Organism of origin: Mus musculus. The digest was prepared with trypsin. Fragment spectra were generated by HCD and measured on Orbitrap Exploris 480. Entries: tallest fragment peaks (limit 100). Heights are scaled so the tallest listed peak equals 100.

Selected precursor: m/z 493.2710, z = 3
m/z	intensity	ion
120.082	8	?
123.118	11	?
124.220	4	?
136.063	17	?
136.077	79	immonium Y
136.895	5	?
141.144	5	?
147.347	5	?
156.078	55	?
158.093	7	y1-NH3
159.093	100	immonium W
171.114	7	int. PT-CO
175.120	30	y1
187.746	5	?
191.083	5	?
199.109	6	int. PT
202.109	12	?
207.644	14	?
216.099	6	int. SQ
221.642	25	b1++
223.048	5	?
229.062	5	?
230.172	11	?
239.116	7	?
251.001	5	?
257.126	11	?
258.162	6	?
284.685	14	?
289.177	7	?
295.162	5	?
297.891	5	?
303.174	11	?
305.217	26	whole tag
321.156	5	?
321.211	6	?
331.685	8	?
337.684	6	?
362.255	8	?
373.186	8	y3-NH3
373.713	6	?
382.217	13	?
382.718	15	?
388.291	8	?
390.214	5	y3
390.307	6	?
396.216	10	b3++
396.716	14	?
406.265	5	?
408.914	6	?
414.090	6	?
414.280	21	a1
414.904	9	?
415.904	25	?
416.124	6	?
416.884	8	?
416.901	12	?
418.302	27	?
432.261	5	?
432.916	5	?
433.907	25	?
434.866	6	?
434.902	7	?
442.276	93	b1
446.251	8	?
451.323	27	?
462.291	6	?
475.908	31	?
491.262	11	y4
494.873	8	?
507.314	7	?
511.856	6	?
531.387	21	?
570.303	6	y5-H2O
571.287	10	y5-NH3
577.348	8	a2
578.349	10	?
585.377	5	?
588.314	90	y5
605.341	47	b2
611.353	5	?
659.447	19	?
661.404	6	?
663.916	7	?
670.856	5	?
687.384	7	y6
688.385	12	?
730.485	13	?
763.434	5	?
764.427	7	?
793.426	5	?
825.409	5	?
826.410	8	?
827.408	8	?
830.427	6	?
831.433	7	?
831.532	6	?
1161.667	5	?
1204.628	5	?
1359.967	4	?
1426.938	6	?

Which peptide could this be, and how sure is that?
[TMTpro]-HYWVPTSQR (prob. 99%)

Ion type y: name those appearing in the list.
y1, y3, y4, y5 and y6.

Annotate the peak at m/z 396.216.
Peak at m/z 396.216, assigned b3++: the first 3 residues (HYW), charge 2+.

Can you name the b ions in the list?
b1, b2 and b3.